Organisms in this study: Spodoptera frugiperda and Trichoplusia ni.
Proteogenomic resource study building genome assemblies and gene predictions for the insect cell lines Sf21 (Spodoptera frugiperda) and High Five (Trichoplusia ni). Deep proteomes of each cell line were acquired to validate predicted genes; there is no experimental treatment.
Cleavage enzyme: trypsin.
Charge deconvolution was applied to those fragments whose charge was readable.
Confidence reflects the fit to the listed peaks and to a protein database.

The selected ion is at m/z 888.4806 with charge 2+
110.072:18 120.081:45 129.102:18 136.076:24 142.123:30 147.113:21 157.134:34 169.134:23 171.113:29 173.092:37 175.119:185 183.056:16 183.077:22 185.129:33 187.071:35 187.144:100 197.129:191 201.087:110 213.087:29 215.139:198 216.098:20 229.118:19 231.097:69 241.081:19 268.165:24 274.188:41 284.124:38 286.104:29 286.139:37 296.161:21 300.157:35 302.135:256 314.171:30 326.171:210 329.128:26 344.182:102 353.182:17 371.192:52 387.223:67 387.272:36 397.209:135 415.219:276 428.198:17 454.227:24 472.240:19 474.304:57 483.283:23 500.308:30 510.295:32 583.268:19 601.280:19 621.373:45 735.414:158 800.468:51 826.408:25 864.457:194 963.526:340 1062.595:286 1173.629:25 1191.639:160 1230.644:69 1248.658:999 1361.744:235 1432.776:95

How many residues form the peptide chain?
Residues: 16.

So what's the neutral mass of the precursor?
Applying (m/z − 1.00728) × 2 yields 1774.947 Da.

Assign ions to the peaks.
{"175.119": "y1+", "274.188": "y2+", "387.272": "y3+", "474.304": "y4+", "621.373": "y5+", "735.414": "y6+", "864.457": "y7+", "963.526": "y8+", "1062.595": "y9+", "1191.639": "y10+", "1248.658": "y11+", "1361.744": "y12+", "1432.776": "y13+", "215.139": "b2+", "344.182": "b3+", "415.219": "b4+", "1173.629": "y10-H2O+", "1230.644": "y11-H2O+", "197.129": "b2-H2O+", "326.171": "b3-H2O+", "397.209": "b4-H2O+", "510.295": "b5-H2O+", "187.144": "a2+", "387.223": "a4+", "157.134": "internal AI-CO", "171.113": "internal IG", "173.092": "internal EA-CO", "183.077": "internal EA-H2O", "185.129": "internal AI", "187.071": "internal GE", "201.087": "internal EA", "213.087": "internal TE-H2O", "229.118": "internal EV", "231.097": "internal TE", "284.124": "internal TEA-H2O", "286.139": "internal GEV", "296.161": "internal EAI-H2O", "300.157": "internal IGE", "302.135": "internal TEA", "314.171": "internal EAI", "371.192": "internal EAIG", "120.081": "imm F"}

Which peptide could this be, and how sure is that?
LTEAIGEVVENFSLVR
Assignment confidence: 0.99

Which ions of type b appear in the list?
b2, b3 and b4.